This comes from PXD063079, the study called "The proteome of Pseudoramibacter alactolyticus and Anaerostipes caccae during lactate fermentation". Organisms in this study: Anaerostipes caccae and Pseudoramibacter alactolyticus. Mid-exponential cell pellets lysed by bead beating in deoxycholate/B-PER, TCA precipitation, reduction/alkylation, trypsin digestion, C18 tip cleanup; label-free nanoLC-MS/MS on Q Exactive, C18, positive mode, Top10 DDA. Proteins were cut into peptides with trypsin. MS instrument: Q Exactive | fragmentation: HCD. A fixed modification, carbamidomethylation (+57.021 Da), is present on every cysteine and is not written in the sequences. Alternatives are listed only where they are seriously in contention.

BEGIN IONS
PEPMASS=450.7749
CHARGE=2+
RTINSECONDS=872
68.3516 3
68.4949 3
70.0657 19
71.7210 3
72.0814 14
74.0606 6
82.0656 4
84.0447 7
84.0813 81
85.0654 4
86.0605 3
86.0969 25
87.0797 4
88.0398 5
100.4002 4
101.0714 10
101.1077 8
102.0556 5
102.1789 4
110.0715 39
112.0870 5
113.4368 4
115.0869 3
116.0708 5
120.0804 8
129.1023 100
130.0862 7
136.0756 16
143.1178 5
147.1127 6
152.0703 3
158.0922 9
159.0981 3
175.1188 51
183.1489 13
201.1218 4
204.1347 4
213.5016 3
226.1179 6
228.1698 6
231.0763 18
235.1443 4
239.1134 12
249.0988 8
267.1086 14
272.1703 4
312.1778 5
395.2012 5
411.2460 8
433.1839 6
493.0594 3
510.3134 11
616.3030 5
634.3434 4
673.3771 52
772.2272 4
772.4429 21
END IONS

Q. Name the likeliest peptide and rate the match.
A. KVYVVHR
Estimated confidence: confident, 99%
Alternatives: none close

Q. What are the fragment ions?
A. 72.0814 is Imm-V, 84.0813 is Imm-K-NH3, 101.1077 is a1, 110.0715 is Imm-H, 112.0870 is Imm-R-NH3, 136.0756 is Imm-Y, 158.0922 is y1-NH3, 175.1188 is y1, 228.1698 is b2, 312.1778 is y2, 411.2460 is y3, 510.3134 is y4, 673.3771 is y5, 772.4429 is y6

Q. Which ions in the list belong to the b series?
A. b2.

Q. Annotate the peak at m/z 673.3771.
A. m/z 673.3771 is identified as y5, representing the last 5 residues (YVVHR), charge 1+.